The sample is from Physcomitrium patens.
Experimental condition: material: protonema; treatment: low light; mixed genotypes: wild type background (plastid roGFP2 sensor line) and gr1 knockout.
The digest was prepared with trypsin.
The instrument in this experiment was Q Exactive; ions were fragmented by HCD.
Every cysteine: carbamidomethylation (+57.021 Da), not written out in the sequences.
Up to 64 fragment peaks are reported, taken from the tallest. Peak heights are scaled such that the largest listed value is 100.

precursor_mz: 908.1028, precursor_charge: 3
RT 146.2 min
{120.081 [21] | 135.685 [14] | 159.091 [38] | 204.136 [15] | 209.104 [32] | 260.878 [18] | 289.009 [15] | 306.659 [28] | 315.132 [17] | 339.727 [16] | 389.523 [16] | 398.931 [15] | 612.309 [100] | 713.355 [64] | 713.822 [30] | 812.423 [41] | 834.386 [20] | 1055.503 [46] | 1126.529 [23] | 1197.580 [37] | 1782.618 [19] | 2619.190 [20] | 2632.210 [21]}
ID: AHPGTLSAGDFEWGVAAGDAVTPPENR [0.90]
Matched intensity: 72%; Backbone bonds with an ion: 8 of 26; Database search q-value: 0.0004; Protein: MBD domain-containing protein (PHYPA_013491, A0A2K1JXW3); Precursor neutral mass: 2721.287 Da
Fragment matches: 120.08 (immonium F), 159.09 (immonium W), 209.10 (b2), 306.66 (y5 2+), 612.31 (y5), 713.36 (y6), 713.82 (b14 2+), 812.42 (y7), 834.39 (b17 2+), 1055.50 (y10), 1126.53 (y11), 1197.58 (y12)